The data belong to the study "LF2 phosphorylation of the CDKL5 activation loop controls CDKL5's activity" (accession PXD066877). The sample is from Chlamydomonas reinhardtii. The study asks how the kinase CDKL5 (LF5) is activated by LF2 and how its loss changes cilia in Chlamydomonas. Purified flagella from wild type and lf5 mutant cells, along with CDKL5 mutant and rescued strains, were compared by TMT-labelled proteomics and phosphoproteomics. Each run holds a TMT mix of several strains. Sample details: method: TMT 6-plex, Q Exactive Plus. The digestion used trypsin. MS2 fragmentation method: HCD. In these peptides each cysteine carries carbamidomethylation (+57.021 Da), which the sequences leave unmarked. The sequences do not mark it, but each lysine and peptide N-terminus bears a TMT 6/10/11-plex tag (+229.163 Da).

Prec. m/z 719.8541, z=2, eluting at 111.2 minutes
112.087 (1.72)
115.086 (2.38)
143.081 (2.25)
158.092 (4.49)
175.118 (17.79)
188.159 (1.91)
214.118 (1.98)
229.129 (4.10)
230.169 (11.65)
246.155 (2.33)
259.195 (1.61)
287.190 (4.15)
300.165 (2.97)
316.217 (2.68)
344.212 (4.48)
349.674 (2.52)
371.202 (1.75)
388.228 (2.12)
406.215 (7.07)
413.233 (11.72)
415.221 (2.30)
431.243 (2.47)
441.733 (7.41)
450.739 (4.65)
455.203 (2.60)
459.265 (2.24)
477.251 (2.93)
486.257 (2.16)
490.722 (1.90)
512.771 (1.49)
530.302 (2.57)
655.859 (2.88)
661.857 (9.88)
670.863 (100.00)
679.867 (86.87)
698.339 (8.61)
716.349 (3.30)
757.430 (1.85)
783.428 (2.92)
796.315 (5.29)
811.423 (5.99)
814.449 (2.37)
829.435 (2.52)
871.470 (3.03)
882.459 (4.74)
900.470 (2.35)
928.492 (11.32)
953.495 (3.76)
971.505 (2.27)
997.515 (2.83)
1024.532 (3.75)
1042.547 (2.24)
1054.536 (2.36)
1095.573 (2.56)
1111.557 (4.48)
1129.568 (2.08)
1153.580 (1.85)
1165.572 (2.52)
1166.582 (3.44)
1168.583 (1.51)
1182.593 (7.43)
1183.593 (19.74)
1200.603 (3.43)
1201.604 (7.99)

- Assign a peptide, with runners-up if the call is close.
  GGS(ph)GGGGGLAAAAAR
Conf.: high

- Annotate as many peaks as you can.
  112.087	R-NH3 immonium
115.086	internal AA-CO
143.081	internal AA
158.092	y1-NH3
175.118	y1
214.118	internal AAA
229.129	y2-NH3
230.169	cleaved tag
246.155	y2
259.195	a1
287.190	b1
300.165	y3-NH3
316.217	a2
344.212	b2
371.202	y4-NH3
388.228	y4
413.233	b3-H3PO4
459.265	y5
530.302	y6
670.863	prec-H3PO4²⁺
698.339	b8-H3PO4
757.430	y9
796.315	b8
811.423	b9-H3PO4
814.449	y10
871.470	y11
882.459	b10-H3PO4
928.492	y12
953.495	b11-H3PO4
997.515	y13-H3PO4
1024.532	b12-H3PO4
1054.536	y14-H3PO4
1095.573	b13-H3PO4

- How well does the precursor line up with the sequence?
  The computed m/z is 719.8537; the error is therefore +0.6 ppm.